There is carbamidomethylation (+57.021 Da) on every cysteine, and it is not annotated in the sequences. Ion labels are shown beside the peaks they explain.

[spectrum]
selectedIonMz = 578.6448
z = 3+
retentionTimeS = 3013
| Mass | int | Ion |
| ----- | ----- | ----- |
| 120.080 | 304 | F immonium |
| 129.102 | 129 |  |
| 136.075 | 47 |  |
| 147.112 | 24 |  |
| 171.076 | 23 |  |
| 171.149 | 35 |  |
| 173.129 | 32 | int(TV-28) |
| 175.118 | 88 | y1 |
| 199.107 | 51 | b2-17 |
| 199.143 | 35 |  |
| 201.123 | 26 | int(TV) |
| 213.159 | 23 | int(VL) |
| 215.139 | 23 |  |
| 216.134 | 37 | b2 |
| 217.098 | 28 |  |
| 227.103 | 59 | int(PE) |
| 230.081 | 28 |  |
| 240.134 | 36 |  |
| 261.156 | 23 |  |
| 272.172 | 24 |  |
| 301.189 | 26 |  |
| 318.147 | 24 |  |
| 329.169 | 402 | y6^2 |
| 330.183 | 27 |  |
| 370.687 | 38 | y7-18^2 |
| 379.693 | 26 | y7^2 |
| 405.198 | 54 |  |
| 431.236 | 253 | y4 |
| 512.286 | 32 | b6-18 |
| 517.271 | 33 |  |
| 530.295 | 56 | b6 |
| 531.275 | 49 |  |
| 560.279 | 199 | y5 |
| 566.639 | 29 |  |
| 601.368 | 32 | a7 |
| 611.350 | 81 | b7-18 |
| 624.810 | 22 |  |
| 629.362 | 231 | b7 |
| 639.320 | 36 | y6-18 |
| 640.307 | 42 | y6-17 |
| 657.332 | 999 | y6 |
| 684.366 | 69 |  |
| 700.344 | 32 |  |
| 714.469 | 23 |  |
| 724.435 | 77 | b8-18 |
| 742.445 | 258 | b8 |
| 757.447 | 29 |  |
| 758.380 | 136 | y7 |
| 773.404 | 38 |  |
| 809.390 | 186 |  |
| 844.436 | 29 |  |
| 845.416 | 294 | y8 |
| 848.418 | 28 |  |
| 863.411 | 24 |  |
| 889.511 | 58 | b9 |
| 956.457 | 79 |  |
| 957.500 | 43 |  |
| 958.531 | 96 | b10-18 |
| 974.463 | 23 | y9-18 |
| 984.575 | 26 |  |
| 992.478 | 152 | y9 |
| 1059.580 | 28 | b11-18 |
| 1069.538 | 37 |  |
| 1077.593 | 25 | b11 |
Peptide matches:
1) SKGVGTVLFSTPEGAQR (0.98)
Modified residues: none
Calculated monoisotopic mass: 1732.9108 Da
Mass error: +1.0 ppm
Intensity explained: 75%
Cleavages seen: 10 of 16
Protein's organism: Toxoplasma gondii
Order not fixed by the main ion series: S1-K2, G3-T6, G14-Q16

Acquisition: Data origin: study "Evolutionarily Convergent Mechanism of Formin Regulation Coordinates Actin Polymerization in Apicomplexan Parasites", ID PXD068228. The sample was sourced from Toxoplasma gondii ME49. Sample conditions: strain: ME49; extract: in-gel tryptic digest. Protease used: trypsin. Instrument of acquisition: Orbitrap Eclipse.